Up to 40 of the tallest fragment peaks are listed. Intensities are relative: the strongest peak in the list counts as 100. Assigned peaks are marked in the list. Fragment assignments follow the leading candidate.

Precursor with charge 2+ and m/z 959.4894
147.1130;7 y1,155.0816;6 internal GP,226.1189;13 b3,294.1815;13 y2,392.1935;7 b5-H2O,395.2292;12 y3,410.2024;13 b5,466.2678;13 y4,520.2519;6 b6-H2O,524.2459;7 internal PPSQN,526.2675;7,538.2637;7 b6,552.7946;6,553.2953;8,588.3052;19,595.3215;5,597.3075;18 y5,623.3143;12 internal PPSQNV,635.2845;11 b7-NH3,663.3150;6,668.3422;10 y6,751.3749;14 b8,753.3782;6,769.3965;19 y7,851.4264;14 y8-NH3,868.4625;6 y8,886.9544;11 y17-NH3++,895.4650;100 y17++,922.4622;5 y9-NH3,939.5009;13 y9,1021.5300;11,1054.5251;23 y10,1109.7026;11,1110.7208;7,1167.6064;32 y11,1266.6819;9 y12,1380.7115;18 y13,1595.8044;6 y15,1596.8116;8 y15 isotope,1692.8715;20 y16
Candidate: AGPPSQNVLDAVTAMATFK (very high, 99%)
Precursor mass error: -1.2 ppm
Intensity explained: 84%
Cleavages seen: 17 of 18
From protein: MFS maltose permease (FUG_LOCUS392088, A0A4U9F0J8)
Species: Gibberella zeae
Precursor neutral mass: 1916.964 Da
Order not shown by the fragments: A1-G2

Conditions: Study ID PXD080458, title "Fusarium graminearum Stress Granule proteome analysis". Species sampled: Fusarium graminearum. Sample conditions: extract: stress granule-enriched fraction. The peptides result from digestion with trypsin. The mass spectrometer used for acquisition was Q Exactive.